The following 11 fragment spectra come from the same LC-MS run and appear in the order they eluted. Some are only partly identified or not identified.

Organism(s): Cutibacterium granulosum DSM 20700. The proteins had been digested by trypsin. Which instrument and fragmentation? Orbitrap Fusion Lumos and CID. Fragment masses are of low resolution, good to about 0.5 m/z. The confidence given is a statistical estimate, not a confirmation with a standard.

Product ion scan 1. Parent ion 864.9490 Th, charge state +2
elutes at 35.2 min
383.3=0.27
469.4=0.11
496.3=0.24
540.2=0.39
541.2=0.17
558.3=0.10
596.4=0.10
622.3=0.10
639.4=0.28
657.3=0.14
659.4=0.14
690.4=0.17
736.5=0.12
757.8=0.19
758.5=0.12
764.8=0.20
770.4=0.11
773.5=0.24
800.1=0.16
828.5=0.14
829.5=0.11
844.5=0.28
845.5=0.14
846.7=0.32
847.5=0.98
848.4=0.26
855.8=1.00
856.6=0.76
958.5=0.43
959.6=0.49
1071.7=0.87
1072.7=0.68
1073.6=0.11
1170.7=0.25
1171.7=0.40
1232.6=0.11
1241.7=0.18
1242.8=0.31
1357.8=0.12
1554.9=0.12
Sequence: EATGQAVLNANYIAHR at M+1
Conf.: near certain, 99%
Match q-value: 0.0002
Measured neutral mass: 1727.883 Da (M+1 peak)
Ion assignments: y3 383.3 | b5-H2O 469.4 | y4 496.3 | b6-H2O 540.2 | b6 558.3 | b7-H2O 639.4 | b7 657.3 | y5 659.4 | b8 770.4 | y6 773.5 | y15 2+ 800.1 | y7 844.5 | y7 13C 845.5 | p-H2O 2+ 855.8 | y8 958.5 | y9 1071.7 | y9 13C 1072.7 | y10 1170.7 | b12 1232.6 | y11 1241.7

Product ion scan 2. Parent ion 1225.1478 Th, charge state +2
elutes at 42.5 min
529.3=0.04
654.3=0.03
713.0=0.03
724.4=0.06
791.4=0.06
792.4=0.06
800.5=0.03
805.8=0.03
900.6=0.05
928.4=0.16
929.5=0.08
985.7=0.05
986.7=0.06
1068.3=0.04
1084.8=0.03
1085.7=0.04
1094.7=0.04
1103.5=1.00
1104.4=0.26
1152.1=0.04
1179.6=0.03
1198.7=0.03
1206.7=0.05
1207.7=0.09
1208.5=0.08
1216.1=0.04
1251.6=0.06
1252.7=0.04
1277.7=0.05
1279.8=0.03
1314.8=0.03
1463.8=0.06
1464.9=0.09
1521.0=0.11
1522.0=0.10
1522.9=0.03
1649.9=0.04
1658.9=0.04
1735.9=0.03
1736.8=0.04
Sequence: AMQEHGHHPLLLVGGATGLIGDPK at M+1
Conf.: toss-up, 60%
Other contenders: AMQ(+0.98)EHGHHPLLLVGGATGLIGDPK - long shot, 30%
Measured neutral mass: 2448.281 Da (M+1 peak)
Ion assignments for the first candidate: y5 529.3 | b6 654.3 | b7 791.4 | y8 800.5 | a8 900.6 | b8 928.4 | b8 13C 929.5 | y11 985.7 | y12 1084.8 | b22 2+ 1103.5 | y13-H2O 1179.6 | b11 1251.6 | b11 13C 1252.7 | b13 1463.8 | y16 1521.0 | y16 13C 1522.0

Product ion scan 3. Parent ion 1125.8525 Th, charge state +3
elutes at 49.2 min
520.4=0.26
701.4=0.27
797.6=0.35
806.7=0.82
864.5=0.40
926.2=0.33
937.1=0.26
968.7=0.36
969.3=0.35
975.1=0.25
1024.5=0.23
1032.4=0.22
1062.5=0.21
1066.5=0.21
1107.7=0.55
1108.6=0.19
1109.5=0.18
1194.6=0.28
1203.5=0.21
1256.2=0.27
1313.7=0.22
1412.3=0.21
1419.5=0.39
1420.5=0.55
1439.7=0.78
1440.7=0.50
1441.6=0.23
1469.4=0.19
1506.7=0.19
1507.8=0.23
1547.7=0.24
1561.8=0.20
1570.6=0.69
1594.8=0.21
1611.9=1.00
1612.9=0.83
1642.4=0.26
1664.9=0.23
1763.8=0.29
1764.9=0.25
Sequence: VHDSVYYC(+57.02)VANMPGAVPHTSTYSLTNSTM(+15.99)R at M+1
Conf.: toss-up, 55%
Other contenders: VHDSVYYC(+57.02)VANMPGAVPHTSTYSLTN(+0.98)STM(+15.99)R - long shot, 30%
Measured neutral mass: 3374.536 Da (M+1 peak)
Ion assignments for the first candidate: b5-H2O 520.4 | b6 701.4 | b14 2+ 797.6 | y14 2+ 806.7 | b7 864.5 | y18 2+ 968.7 | b8 1024.5 | b10 1194.6 | y23 2+ 1256.2 | y25 2+ 1419.5 | b12 1439.7 | b12 13C 1440.7 | y14-NH3 1594.8 | y14 1611.9 | y14 13C 1612.9 | b15 1664.9 | b16 1763.8 | b16 13C 1764.9

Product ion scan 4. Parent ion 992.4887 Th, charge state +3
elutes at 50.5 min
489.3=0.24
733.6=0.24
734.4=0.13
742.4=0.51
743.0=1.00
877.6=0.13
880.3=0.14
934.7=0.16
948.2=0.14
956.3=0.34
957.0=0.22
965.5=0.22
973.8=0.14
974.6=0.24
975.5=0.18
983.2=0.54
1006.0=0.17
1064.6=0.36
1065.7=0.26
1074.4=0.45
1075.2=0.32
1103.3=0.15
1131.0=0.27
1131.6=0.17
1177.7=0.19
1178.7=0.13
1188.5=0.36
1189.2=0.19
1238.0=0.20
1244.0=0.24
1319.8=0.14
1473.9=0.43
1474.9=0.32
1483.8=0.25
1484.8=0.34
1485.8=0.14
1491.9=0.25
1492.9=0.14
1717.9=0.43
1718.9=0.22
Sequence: SSYYVDIHVIQSVPPSNVN(+0.98)RDDTGSPK
Conf.: long shot, 35%
Other contenders: SSYYVDIHVIQSVPPSN(+0.98)VNRDDTGSPK - long shot, 30%; SSYYVDIHVIQ(+0.98)SVPPSNVNRDDTGSPK - long shot, 15%
Measured neutral mass: 2974.444 Da
Ion assignments for the first candidate: y5 489.3 | y14 2+ 743.0 | y24 3+ 880.3 | y25 3+ 934.7 | y18 2+ 956.3 | b8 965.5 | y19 2+ 1006.0 | b9 1064.6 | b9 13C 1065.7 | y20 2+ 1074.4 | y21 2+ 1131.0 | b10 1177.7 | b10 13C 1178.7 | y22 2+ 1188.5 | y23 2+ 1238.0 | b22 2+ 1244.0 | y24 2+ 1319.8 | y14 1484.8 | y14 13C 1485.8 | b13 1491.9 | b13 13C 1492.9

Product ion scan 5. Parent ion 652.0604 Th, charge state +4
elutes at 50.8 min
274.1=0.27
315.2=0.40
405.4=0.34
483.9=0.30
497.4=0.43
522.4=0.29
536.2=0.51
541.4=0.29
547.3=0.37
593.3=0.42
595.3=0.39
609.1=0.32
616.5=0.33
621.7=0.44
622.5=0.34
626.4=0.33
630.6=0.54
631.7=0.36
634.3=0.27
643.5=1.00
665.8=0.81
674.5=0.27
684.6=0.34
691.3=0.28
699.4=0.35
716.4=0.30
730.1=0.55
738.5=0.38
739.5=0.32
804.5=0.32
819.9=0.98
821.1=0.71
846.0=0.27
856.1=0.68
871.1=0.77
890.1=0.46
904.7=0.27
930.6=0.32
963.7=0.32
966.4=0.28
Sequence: SKINDGTSYYTDIHLSESGMMVR at M+1
Conf.: very likely, 90%
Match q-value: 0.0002
Measured neutral mass: 2604.212 Da (M+1 peak)
Ion assignments: y2 274.1 | y3 or y7 2+ 405.4 | b9 2+ 483.9 | y4 536.2 | y5 593.3 | y11 2+ or y16 3+ 630.6 | b7 716.4 | b13 2+ 730.1 | y13 2+ 738.5 | y14 2+ 819.9 | b15-H2O 2+ 846.0 | b9 966.4

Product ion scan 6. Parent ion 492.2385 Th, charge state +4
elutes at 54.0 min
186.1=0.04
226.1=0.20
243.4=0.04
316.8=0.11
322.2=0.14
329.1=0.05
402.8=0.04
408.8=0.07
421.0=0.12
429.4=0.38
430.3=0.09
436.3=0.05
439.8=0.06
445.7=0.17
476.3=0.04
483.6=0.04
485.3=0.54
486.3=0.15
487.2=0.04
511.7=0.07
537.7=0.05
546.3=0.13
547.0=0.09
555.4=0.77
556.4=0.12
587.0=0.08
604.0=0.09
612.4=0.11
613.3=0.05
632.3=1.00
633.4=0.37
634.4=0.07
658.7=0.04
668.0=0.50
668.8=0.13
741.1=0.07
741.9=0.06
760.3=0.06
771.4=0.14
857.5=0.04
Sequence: HKPFFSN(+0.98)YSPQFYFR
Conf.: very likely, 95%
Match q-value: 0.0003
Measured neutral mass: 1964.925 Da
Ion assignments: y3 2+ 243.4 | y4 2+ 316.8 | y2 322.2 | b5 2+ 329.1 | y6 2+ 429.4 | b11 3+ 445.7 | y3 485.3 | y3 13C 486.3 | b8 2+ 511.7 | b9-H2O 2+ 546.3 | b9 2+ 555.4 | b10 2+ 604.0 | y4 632.3 | y4 13C 633.4 | b11 2+ 668.0 | y5 760.3 | y6 857.5

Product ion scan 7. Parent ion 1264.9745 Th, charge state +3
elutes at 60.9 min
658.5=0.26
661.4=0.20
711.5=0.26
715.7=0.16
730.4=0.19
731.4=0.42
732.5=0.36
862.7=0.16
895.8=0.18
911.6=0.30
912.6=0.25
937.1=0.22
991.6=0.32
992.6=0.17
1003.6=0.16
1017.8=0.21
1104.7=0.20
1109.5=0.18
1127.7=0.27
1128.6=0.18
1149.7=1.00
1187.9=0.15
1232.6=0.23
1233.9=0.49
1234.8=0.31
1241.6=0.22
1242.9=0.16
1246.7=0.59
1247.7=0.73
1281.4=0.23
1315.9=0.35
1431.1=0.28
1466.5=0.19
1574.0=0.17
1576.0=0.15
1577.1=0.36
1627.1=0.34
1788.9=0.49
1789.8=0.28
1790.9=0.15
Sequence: KLAEVTGYEIEPADDLIESSSDN(+0.98)GAYITVHSAIKR
Conf.: likely, 75%
Other contenders: KLAEVTGYEIEPADDLIESSSDNGAYITVHSAIKR at M+1 - long shot, 10%
Measured neutral mass: 3791.902 Da
Ion assignments for the first candidate: y12 2+ 658.5 | y6 711.5 | b8 862.7 | y8 911.6 | b9 991.6 | b9 13C 992.6 | b10 1104.7 | y10 1187.9 | y23 2+ 1232.6 | b11 1233.9 | b11 13C 1234.8 | y12 1315.9 | y13 1431.1 | y27 2+ 1466.5 | y30 2+ 1627.1

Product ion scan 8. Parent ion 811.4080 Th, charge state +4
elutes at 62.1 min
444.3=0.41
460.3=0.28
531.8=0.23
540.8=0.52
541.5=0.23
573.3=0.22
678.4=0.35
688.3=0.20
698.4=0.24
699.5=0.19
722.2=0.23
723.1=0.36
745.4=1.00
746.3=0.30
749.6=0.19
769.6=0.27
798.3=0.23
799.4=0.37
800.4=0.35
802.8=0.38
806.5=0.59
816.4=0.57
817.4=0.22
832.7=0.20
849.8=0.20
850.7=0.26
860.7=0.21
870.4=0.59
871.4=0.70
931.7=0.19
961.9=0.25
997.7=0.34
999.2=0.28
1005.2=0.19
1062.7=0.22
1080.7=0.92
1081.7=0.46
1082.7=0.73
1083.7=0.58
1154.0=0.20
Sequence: LGAHLAPGTTVMHEGFVNFNAGTLGASMVEGR at M+1
Conf.: likely, 80%
Measured neutral mass: 3241.603 Da (M+1 peak)
Ion assignments: y4 460.3 | b16 3+ 540.8 | y5-H2O 573.3 | y6 678.4 | y20 3+ 698.4 | y7 749.6 | y8 806.5

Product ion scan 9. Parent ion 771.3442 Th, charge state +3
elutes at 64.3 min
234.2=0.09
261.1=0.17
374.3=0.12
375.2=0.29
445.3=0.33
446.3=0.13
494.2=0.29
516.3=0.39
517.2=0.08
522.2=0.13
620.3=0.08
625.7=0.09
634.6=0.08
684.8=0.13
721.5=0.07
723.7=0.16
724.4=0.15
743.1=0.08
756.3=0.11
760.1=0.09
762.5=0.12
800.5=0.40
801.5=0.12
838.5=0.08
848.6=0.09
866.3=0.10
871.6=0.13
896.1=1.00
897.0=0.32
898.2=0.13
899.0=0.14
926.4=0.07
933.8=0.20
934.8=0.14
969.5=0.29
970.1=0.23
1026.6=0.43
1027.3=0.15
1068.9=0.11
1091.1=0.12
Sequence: MENFN(+0.98)NDPFAC(+57.02)VDHVGFAVK
Conf.: toss-up, 55%
Other contenders: MENFNN(+0.98)DPFAC(+57.02)VDHVGFAVK - long shot, 30%
Measured neutral mass: 2311.011 Da
Ion assignments for the first candidate: b2 261.1 | b3 375.2 | a4 494.2 | b4 522.2 | y18 3+ 684.8 | y13 2+ 723.7 | b7 866.3 | y16 2+ 896.1 | y17 2+ 969.5 | y18 2+ 1026.6 | y19 2+ 1091.1

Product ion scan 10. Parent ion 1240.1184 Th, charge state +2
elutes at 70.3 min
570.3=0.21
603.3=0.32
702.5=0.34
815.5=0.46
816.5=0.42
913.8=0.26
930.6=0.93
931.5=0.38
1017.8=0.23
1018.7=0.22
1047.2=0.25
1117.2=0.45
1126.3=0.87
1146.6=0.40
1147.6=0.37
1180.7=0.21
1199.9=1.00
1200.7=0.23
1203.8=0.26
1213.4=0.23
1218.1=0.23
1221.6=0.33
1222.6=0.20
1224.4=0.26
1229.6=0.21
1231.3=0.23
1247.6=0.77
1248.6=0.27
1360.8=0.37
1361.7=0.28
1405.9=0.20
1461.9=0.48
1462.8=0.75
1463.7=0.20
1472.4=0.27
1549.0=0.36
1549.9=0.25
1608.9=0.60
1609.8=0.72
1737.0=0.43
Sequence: IDLEVGDKFTITTDDIVGNQER at M+1
Conf.: toss-up, 40%
Measured neutral mass: 2478.222 Da (M+1 peak)
Ion assignments: b5 570.3 | y5 603.3 | y6 702.5 | y7 815.5 | y8 930.6 | y8 13C 931.5 | b9 1017.8 | y10 1146.6 | a11 1203.8 | y11-H2O 1229.6 | y11 1247.6 | y11 13C 1248.6 | y12 1360.8 | y12 13C 1361.7 | a13 1405.9 | y13 1461.9 | b14 1549.0 | b14 13C 1549.9 | y14 1608.9 | y14 13C 1609.8 | y15 1737.0

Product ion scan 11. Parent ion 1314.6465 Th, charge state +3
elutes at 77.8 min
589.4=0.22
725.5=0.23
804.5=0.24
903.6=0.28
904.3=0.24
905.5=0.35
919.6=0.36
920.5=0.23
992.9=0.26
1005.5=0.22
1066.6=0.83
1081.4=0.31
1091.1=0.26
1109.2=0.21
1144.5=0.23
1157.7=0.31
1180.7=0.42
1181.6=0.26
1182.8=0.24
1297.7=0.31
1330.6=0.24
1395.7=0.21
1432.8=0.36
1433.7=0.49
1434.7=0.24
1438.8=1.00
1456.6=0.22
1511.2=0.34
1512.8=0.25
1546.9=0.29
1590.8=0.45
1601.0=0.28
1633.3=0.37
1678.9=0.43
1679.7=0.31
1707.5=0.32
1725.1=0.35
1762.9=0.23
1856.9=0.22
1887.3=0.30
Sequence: VKETAFSGVFPTVADLEAAGATVFVHDPMFTDEELAK at M+2
Conf.: toss-up, 60%
Measured neutral mass: 3940.918 Da (M+2 peak)
Ion assignments: y5 589.4 | b9 919.6 | b9 13C 920.5 | b10 or y9-NH3 1066.6 | y10 1180.7 | y10 13C 1181.6 | y12 1432.8 | y28 2+ 1511.2 | y14 1678.9 | y35 2+ 1856.9